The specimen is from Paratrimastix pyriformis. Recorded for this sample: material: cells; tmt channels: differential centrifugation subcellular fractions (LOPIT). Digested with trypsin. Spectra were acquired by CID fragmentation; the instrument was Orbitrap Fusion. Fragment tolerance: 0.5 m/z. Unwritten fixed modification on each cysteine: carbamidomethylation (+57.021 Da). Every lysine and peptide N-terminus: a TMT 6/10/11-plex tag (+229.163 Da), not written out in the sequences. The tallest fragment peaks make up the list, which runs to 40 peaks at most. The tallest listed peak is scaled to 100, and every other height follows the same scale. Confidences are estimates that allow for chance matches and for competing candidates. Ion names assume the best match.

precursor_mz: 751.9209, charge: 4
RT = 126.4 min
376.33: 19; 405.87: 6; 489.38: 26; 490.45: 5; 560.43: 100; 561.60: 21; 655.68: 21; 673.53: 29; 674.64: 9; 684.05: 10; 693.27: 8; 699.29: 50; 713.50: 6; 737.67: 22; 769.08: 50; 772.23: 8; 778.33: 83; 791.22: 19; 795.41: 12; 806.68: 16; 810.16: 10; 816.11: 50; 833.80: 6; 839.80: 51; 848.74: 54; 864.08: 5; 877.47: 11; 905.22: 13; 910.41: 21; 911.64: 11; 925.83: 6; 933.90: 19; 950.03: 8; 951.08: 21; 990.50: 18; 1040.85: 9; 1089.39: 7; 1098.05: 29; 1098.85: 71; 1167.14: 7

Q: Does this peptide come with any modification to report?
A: No reportable modification.

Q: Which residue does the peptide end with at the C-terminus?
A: Lysine, K.

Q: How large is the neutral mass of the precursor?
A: With 1.00728 as the proton mass, (m/z − 1.00728) × 4 = 3003.654 Da.

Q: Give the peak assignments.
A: y1+ = 376.33, y2+ = 489.38, y3+ = 560.43, y4+ = 673.53, y5++ = 405.87, y10++ = 655.68, y15+++ = 699.29, y16+++ = 737.67, y19+++ = 864.08, b4+ = 795.41, b5+ = 910.41, b7++ = 684.05, b9++ = 791.22, b10++ = 848.74, b11++ = 905.22, b12++ = 933.90, b14++ = 1040.85, b15++ = 1098.05, b16+++ = 778.33, b17+++ = 816.11, b19+++ = 877.47, b18+++ or b10-H2O++ = 839.80, y2+ M+1 = 490.45, y3+ M+1 = 561.60, y4+ M+1 = 674.64

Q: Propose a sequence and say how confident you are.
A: WTYDDVKVDDIGLTDHIALK
Match probability: 99%

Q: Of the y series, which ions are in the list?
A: y1, y2, y3, y4, y5, y10, y15, y16 and y19.

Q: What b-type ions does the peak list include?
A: b4, b5, b7, b9, b10, b11, b12, b14, b15, b16, b17 and b19.